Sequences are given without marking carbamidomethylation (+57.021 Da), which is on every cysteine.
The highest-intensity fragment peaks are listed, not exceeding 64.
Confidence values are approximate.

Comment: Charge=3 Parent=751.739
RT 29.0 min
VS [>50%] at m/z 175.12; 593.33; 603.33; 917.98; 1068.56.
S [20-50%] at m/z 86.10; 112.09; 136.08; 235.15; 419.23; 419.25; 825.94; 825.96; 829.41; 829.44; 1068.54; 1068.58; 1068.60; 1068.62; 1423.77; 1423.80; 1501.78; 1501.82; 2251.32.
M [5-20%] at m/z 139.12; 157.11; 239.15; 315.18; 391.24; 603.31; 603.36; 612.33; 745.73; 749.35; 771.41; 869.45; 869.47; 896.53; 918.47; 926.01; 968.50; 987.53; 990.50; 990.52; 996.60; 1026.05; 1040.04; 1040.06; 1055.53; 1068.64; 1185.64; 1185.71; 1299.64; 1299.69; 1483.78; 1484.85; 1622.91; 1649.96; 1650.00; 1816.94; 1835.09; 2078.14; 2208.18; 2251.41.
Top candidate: YVRPPVLAGDISRPEPMTVR
Probability correct: 90%
Modified residues: none; Molecular formula: C100H165N29O28S; Calculated mass: 2252.2100 Da; Explained intensity: 46%; Backbone bonds with an ion: 9 of 19; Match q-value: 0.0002; Organism: Streptomyces globisporus; Order taken from the database: Y1-R3, P5-V6, L7-A8, G9-D10, I11-R13, P14-E15, P16-T18
Peak labels:
86.10: imm. L/I
136.08: imm. Y
175.12: y1
235.15: a2
391.24: a3
419.25: b3
593.33: y10^2+
603.33: y5
745.73: parent-H2O^3+
771.41: y14^2+
825.96: b15^2+
829.41: y7
869.47: y16^2+
896.53: b8
917.98: y17^2+
968.50: y8-NH3
987.53: y18-NH3^2+
990.52: b18^2+
1040.06: b19^2+
1055.53: y9-NH3
1068.58: b10
1185.64: y10
1816.94: y17-H2O

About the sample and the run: The origin of the sample is Streptomyces globisporus. Sample details: material: mycelium; setting: rhizosphere isolate of wild medicinal plants; medium: ISP-4 broth; time: 3 days growth; extract: intracellular proteins, tryptic digest. Digestion protease: trypsin. The peptides were measured on TripleTOF 5600.